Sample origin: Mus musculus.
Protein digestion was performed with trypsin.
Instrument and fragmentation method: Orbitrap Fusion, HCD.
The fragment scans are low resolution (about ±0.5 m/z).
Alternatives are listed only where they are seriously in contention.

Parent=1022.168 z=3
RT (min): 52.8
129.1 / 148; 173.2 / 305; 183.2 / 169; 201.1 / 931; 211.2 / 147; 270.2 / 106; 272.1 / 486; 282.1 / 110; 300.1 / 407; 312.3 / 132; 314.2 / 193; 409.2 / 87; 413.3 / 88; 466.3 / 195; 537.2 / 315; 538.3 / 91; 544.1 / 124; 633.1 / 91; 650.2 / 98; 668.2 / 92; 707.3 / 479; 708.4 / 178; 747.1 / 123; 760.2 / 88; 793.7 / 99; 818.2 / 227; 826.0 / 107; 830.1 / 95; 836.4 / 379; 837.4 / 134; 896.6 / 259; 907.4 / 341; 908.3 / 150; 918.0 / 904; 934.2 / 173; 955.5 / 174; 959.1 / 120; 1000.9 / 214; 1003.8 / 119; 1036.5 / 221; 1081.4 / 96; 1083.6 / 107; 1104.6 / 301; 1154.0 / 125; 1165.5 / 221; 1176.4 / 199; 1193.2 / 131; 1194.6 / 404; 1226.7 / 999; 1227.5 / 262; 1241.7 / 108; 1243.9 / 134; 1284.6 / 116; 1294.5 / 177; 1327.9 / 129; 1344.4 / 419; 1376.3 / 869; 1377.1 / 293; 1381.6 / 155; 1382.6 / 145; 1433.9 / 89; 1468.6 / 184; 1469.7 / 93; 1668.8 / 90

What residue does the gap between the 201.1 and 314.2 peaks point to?
Observed 113.1, residue mass 113.1, matched to leucine or isoleucine (L/I).

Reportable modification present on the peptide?
Yes. To report: oxidation on M8.

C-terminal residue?
Arginine, i.e. R.

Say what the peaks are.
272.1	y2+
409.2	y3+
466.3	y4+
537.2	y5+
650.2	y6+
707.3	y7+
836.4	y8+
907.4	y9+
1036.5	y10+
1165.5	y11+
1294.5	y12+
1381.6	y13+
1468.6	y14+
1668.8	y16+
1104.6	y21++
1226.7	y23++
1327.9	y25++
1376.3	y26++
918.0	y26+++
955.5	y27+++
201.1	b2+
314.2	b3+
826.0	y16-H2O++
183.2	b2-H2O+
173.2	a2+
818.2	y23+++ or y8-H2O+
538.3	y5+ iso1
708.4	y7+ iso1
837.4	y8+ iso1
908.3	y9+ iso1
1382.6	y13+ iso1
1469.7	y14+ iso1

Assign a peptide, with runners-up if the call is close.
  SLLPSDPM[+15.9949]PSKNISLSSEEEAEGLAGHPR: very strong, 99%